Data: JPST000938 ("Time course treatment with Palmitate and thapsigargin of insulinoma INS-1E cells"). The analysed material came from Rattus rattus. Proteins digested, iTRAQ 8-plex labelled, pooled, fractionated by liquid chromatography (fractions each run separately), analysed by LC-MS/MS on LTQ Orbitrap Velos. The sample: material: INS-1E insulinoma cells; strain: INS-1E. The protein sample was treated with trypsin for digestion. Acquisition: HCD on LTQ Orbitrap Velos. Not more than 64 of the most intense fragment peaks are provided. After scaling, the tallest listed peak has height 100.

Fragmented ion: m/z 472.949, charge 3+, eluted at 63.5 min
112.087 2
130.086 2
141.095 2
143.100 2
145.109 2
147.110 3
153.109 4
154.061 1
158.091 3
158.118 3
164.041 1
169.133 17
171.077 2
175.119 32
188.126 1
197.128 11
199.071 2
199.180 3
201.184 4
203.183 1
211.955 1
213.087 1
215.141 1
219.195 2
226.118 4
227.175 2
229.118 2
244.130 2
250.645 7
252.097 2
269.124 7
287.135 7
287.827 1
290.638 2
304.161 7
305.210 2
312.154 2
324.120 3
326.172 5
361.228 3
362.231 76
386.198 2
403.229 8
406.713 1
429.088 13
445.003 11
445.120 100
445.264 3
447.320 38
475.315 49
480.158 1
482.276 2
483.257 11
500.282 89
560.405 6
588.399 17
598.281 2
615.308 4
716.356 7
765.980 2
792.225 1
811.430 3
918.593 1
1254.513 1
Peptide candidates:
#1 [iTRAQ8plex]-GLLLTDPVER (99%)
Modifications: an iTRAQ 8-plex tag on the N-terminus; Monoisotopic mass: 1415.8291 Da; Cleavages seen: 9 of 9; From protein: Golgin A7 family, member B (Golga7b, A0ABK0LAJ0); Location: 282-291; Observed mass: 1415.825 Da
Explained peaks:
112.087 2 immonium R-NH3
130.086 2 ?
141.095 2 ?
143.100 2 ?
145.109 2 ?
147.110 3 ?
153.109 4 ?
154.061 1 ?
158.091 3 y1-NH3
158.118 3 ?
164.041 1 ?
169.133 17 int(PV-CO)
171.077 2 ?
175.119 32 y1
188.126 1 ?
197.128 11 int(PV)
199.071 2 ?
199.180 3 int(LL-CO)
201.184 4 ?
203.183 1 ?
211.955 1 ?
213.087 1 int(DP)
215.141 1 int(LT)
219.195 2 ?
226.118 4 ?
227.175 2 int(LL)
229.118 2 int(VE)
244.130 2 ?
250.645 7 y4^2
252.097 2 ?
269.124 7 ?
287.135 7 y2-NH3
287.827 1 ?
290.638 2 ?
304.161 7 y2
305.210 2 intact tag
312.154 2 int(DPV)
324.120 3 ?
326.172 5 int(PVE)
361.228 3 ?
362.231 76 b1
386.198 2 y3-NH3
403.229 8 y3
406.713 1 y7-NH3^2
429.088 13 ?
445.003 11 ?
445.120 100 ?
445.264 3 ?
447.320 38 a2
475.315 49 b2
480.158 1 ?
482.276 2 y4-H2O
483.257 11 y4-NH3
500.282 89 y4
560.405 6 a3
588.399 17 b3
598.281 2 y5-NH3
615.308 4 y5
716.356 7 y6
765.980 2 ?
792.225 1 ?
811.430 3 y7-H2O
918.593 1 ?
1254.513 1 ?